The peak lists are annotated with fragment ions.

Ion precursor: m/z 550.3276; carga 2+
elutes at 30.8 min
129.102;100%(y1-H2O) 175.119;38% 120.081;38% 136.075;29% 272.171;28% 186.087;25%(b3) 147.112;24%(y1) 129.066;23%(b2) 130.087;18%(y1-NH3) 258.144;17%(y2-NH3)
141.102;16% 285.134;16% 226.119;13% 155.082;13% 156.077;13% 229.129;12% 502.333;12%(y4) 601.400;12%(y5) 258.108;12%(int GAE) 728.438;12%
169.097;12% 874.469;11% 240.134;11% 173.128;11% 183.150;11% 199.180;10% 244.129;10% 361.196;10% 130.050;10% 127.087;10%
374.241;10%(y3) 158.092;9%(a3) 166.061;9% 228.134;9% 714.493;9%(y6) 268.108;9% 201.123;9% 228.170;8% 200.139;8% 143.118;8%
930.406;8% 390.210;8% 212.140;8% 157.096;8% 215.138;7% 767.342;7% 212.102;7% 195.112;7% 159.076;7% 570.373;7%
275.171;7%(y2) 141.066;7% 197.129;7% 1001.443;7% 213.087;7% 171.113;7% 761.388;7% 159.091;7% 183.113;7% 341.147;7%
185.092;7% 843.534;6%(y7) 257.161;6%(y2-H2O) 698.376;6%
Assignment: GAGAELVKVQK [0.99]
Molecular formula: C48H86N14O15
Calculated mass: 1098.6397 Da
Intensity explained: 35%
Backbone bonds with an ion: 9 of 10
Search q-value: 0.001
Order taken from the database: G1-A2

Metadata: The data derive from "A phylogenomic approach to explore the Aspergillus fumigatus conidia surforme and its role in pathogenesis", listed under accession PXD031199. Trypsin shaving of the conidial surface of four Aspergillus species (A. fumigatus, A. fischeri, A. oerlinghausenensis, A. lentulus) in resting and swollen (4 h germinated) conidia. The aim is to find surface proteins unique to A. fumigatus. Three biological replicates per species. The sample: material: conidial surface peptides (trypsin shaving); medium: potato dextrose agar. The protease here was trypsin. The instrument used was Q Exactive HF.